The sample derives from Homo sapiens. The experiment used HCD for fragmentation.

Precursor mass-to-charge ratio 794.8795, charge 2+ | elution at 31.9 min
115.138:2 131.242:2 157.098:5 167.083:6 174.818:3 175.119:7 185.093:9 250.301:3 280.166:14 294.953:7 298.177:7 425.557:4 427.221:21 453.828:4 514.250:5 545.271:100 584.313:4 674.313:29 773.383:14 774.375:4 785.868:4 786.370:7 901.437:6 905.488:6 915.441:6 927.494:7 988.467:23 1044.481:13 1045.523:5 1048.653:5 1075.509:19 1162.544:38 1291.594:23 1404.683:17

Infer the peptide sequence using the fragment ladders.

The precursor has m/z 794.8795 and charge 2+, which gives a neutral mass of 1587.744 Da.

y ions in order from the C-terminus, measured from water plus a proton (19.018):
y1 175.119: +156.101 = R
y 545.271: +370.152 = residues left unassigned
y 674.313: +129.042 = E
y 773.383: +99.070 = V
y 901.437: +128.054 = Q
y 988.467: +87.030 = S
y 1075.509: +87.042 = S
y 1162.544: +87.035 = S
y 1291.594: +129.050 = E
y 1404.683: +113.089 = L/I
From the last y ion to the whole peptide (MH+): 184.07 = tentatively P + S, order unknown

b series, read from the N-terminus, starting from a proton (1.007):
b2 185.093: +184.086 = tentatively P + S, order unknown
b3 298.177: +113.084 = L/I
b4 427.221: +129.044 = E
b5 514.250: +87.029 = S
b 915.441: +401.191 = residues left unassigned
b 1044.481: +129.040 = E

So far the sequence reads <184.086>LESSSQVE<370.152>R, with masses in place of the unread parts. Read L as L or I.

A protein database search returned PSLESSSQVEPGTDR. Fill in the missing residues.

184.086: PS, 184.085 by calculation
370.152: PGTD, 370.149 by calculation
Total: 1587.738 Da calculated, 1587.744 Da from the precursor.

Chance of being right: 0.99
Labelled peaks: 175.119 (y1); 545.271 (y5); 674.313 (y6); 773.383 (y7); 901.437 (y8); 988.467 (y9); 1075.509 (y10); 1162.544 (y11); 1291.594 (y12); 1404.683 (y13); 185.093 (b2); 298.177 (b3); 427.221 (b4); 514.250 (b5); 915.441 (b9); 1044.481 (b10); 167.083 (b2-18); 280.166 (b3-18); 157.098 (a2); 785.868 (precursor-18^2+); 786.370 (precursor-17^2+)